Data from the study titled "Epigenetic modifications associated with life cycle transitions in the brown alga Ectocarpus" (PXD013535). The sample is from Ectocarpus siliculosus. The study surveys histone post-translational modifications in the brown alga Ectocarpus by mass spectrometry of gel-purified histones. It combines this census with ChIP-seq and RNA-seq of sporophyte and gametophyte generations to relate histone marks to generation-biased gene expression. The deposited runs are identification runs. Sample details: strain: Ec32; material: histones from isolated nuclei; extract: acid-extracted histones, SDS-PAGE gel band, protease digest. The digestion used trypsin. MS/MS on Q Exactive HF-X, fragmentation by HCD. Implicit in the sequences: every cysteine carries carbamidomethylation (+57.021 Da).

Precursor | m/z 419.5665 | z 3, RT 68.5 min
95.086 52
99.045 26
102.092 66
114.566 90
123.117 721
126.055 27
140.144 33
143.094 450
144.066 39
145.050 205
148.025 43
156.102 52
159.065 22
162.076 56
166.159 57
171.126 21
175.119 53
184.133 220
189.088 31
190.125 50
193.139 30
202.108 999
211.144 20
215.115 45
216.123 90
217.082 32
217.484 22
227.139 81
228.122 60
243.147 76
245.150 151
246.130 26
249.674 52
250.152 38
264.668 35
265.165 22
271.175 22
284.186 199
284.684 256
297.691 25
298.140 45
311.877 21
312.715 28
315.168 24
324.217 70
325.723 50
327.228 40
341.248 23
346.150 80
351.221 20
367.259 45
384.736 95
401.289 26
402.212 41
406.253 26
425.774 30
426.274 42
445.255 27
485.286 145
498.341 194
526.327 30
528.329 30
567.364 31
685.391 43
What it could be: {"DTVSDQLPLIR": "90%"}
Modified residues: none; Calculated monoisotopic mass: 1255.6772 Da; Precursor mass error: +0.4 ppm; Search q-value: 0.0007; Species: Ectocarpus siliculosus; Precursor neutral mass: 1255.678 Da
Assignments:
175.12: y1+
189.09: a2+
217.08: b2+
249.67: y4++
271.18: y2-NH3+
298.14: b3-H2O+
401.29: y3+
498.34: y4+